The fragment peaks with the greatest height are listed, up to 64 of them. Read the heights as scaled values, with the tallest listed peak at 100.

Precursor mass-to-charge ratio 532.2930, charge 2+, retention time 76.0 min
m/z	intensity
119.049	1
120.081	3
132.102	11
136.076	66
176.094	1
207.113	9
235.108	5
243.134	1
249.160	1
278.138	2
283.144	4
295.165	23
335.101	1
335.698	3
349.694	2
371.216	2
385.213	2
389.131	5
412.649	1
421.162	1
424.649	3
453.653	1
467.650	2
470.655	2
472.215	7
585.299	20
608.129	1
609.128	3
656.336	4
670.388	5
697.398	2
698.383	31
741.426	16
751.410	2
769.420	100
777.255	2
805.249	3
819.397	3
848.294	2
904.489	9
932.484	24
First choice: ERADLIAYL (confident, 99%)
Formula: C48H78N12O15 | Calculated monoisotopic mass: 1062.5710 Da | Bond coverage: 5 of 8 | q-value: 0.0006 | Source protein: Cytochrome c (CYCS, P99999) | Residues: 91-99 | Species: Homo sapiens | Residues the ladder does not order: E1-D4
Matched peaks:
mz,ion
132.10,y1
295.17,y2
472.22,b4
585.30,b5
698.38,b6
349.69,b6++
769.42,b7
385.21,b7++
932.48,b8
751.41,b7-H2O
670.39,a6
741.43,a7
904.49,a8
207.11,int. AY-CO
235.11,int. AY
136.08,imm Y

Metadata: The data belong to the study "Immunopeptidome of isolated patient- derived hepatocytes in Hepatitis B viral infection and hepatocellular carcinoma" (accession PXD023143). The sample analysed here came from Homo sapiens. No protease step here; the peptides were measured undigested. Tandem mass spectra were obtained on Orbitrap Fusion Lumos by means of HCD fragmentation.